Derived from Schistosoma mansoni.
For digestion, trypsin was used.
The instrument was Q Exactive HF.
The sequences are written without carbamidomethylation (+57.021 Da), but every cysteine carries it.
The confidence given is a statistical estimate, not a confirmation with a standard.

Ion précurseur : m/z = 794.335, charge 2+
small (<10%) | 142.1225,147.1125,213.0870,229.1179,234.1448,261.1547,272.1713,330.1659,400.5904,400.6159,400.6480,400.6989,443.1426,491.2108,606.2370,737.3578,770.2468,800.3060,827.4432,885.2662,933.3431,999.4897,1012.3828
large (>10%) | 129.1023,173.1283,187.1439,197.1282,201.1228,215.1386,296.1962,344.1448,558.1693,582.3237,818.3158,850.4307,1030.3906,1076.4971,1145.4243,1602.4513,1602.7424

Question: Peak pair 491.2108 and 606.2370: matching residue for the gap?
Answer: The separation is 115.0262, consistent with aspartate (D) at residue mass 115.0269.

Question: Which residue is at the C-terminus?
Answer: Lysine (K).

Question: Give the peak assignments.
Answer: 129.1023 = y_1-H2O; 147.1125 = y_1; 173.1283 = internal-TV-CO; 187.1439 = a_2; 197.1282 = b_2-H2O; 201.1228 = internal-TV; 213.0870 = internal-DP; 215.1386 = b_2; 229.1179 = internal-VE; 261.1547 = y_2; 296.1962 = b_3-H2O; 330.1659 = internal-TVE; 344.1448 = internal-VED; 443.1426 = internal-DPDD; 491.2108 = y_4; 558.1693 = internal-PDDDD; 606.2370 = y_5; 800.3060 = y_7-H2O; 818.3158 = y_7; 933.3431 = y_8; 1012.3828 = y_9-H2O; 1030.3906 = y_9; 1145.4243 = y_10

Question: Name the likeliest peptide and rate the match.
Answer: ITVEDPDPDDDDNK
Reliability: 99%

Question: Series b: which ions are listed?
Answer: b2.

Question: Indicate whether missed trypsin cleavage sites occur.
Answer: It has none.

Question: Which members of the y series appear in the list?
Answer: y1, y2, y4, y5, y7, y8, y9 and y10.

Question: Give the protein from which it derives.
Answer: Calpain (P27730), residues 446 to 459 (other genes whose proteins hold it: 1).